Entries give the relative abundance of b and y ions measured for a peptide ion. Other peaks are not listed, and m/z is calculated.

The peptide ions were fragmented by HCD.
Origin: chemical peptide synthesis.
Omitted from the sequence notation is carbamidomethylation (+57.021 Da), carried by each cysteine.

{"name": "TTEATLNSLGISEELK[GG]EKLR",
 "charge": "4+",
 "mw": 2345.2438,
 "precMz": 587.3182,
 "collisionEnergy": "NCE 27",
 "mass_to_charge": [972.542,922.018,865.476,818.389,808.454,787.478,764.938,731.357,708.396,679.886,623.344,617.314,579.828,545.341,515.306,510.295,504.230,453.593,416.298,403.182,288.203,203.103],
 "abundance": [200,200,800,700,1200,200,1100,300,9999,1000,3200,200,400,100,200,200,300,100,100,200,100,700],
 "label": ["y_16++","y_15++","y_14++","b_8","y_13++","y_5","y_12++","b_7","y_11++","y_10++","y_9++","b_6","y_8++","y_4","y_7++","y_12+++","b_5","y_10+++","y_3","b_4","y_2","b_2"]}

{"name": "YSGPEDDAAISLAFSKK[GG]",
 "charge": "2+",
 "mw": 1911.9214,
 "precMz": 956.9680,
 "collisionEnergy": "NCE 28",
 "mass_to_charge": [1662.833,1605.812,1508.759,1437.653,1379.717,1290.585,1264.690,1149.663,1106.464,1078.625,1019.432,1007.588,906.348,894.504,875.436,835.310,831.920,807.472,803.410,764.273,694.388,649.246,623.351,534.219,476.283,389.251,261.156,251.103],
 "abundance": [300,300,500,300,1600,400,1700,2400,400,3999,1300,4399,1400,9999,1999,700,5097,2400,3401,700,4599,800,4099,500,3899,2199,2099,300],
 "label": ["y_15","y_14","y_13","b_14","y_12","b_13","y_11","y_10","b_11","y_9","b_10","y_8","b_9","y_7","y_16++","b_8","y_15++","y_6","y_14++","b_7","y_5","b_6","y_4","b_5","y_3","y_2","y_1","b_2"]}

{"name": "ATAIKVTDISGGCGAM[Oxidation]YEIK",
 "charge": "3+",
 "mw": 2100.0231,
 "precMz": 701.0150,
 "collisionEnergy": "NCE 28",
 "mass_to_charge": [1188.502,1101.470,1044.449,1000.567,987.427,964.976,921.424,913.535,827.397,800.451,770.375,699.338,685.424,594.755,584.377,552.303,551.239,522.728,494.217,400.729,389.239,260.197,173.092,147.113],
 "abundance": [2174,3044,2610,1739,3044,435,435,4782,9999,7826,2174,2610,1305,1305,1305,2610,435,1739,5219,435,435,3044,1305,3044],
 "label": ["y_11","y_10","y_9","b_10","y_8","y_18++","b_18++","b_9","y_7","b_8","y_6","y_5","b_7","y_11++","b_6","y_4","y_10++","y_9++","y_8++","b_8++","y_3","y_2","b_2","y_1"]}

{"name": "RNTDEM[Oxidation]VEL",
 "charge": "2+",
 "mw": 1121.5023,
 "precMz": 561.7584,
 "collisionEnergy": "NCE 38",
 "mass_to_charge": [991.415,862.372,763.304,616.269,487.226,382.156,372.199,308.638,271.151,261.145,132.102],
 "abundance": [700,1999,9999,9501,5497,900,700,400,700,400,2300],
 "label": ["b_8","b_7","b_6","b_5","b_4","b_6++","b_3","b_5++","b_2","y_2","y_1"]}

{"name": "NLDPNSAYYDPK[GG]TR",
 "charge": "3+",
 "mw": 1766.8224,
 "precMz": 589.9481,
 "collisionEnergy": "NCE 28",
 "mass_to_charge": [1328.623,1214.580,1127.548,1056.511,893.448,875.389,770.855,730.384,713.341,712.326,641.289,615.357,528.759,518.305,447.227,365.696,343.161,308.182,276.167,228.134,175.119],
 "abundance": [400,1400,1200,4199,4199,900,1500,3300,4299,1800,500,9999,200,300,500,300,1100,3300,400,2600,200],
 "label": ["y_10","y_9","y_8","y_7","y_6","b_8","y_12++","y_5","y_11++","b_7","b_6","y_4","y_7++","y_3","y_6++","y_5++","b_3","y_4++","y_2","b_2","y_1"]}

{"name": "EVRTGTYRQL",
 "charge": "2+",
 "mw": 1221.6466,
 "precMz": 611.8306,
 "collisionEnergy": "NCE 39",
 "mass_to_charge": [963.501,838.442,807.400,737.394,680.373,644.336,579.325,547.309,546.283,543.289,497.775,486.267,482.254,416.262,404.203,385.219,260.160,229.118,132.102],
 "abundance": [400,6298,2199,4399,1100,2600,1300,9999,3899,500,900,400,6401,800,300,2300,600,1000,1100],
 "label": ["b_8","y_7","b_7","y_6","y_5","b_6","y_4","y_9++","b_9++","b_5","y_8++","b_4","b_8++","y_3","b_7++","b_3","y_2","b_2","y_1"]}

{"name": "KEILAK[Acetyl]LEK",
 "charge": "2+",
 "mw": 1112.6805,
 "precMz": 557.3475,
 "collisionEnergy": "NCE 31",
 "mass_to_charge": [985.593,967.582,856.550,838.540,743.466,725.456,630.382,559.345,555.350,484.313,389.239,372.237,371.229,363.231,276.155,258.145,147.113],
 "abundance": [8200,1685,9999,1011,6516,1460,5167,2359,786,674,1798,337,2134,449,1348,2696,2023],
 "label": ["y_8","b_8","y_7","b_7","y_6","b_6","y_5","y_4","b_5","b_4","y_3","y_6++","b_3","b_6++","y_2","b_2","y_1"]}

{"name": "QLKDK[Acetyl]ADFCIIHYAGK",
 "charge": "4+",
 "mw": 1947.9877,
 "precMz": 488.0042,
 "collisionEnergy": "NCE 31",
 "mass_to_charge": [1223.588,1148.541,1108.561,961.492,841.441,801.462,790.382,726.414,688.378,655.377,647.816,612.298,607.650,601.635,575.294,569.956,554.784,494.759,488.915,485.272,481.250,438.235,401.235,370.192,344.692,330.175,288.150,275.171,242.150,204.134,147.113],
 "abundance": [300,100,200,2199,100,3701,300,100,7699,500,1200,3401,600,500,8598,1100,3200,1200,100,9999,5698,6000,1500,500,1300,400,2500,2900,600,2900,1800],
 "label": ["y_10","b_9","y_9","y_8","b_7","y_7","y_13++","b_6","y_6","b_5","y_11++","y_10++","y_15+++","b_15+++","y_5","y_14+++","y_9++","b_8++","y_12+++","b_4","y_8++","y_4","y_7++","y_9+++","y_6++","b_8+++","y_5++","y_3","b_2","y_2","y_1"]}

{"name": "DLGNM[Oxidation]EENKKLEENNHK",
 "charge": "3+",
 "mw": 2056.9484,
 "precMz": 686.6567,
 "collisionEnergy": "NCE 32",
 "mass_to_charge": [915.426,886.915,883.427,770.343,756.376,641.300,627.333,512.258,442.217,398.215,286.140,284.172,229.118,147.113],
 "abundance": [7299,1700,9999,4099,400,1999,1000,900,600,500,2500,1200,2900,800],
 "label": ["y_15++","y_14++","y_7","y_6","y_12++","y_5","y_10++","y_4","y_7++","y_3","b_3","y_2","b_2","y_1"]}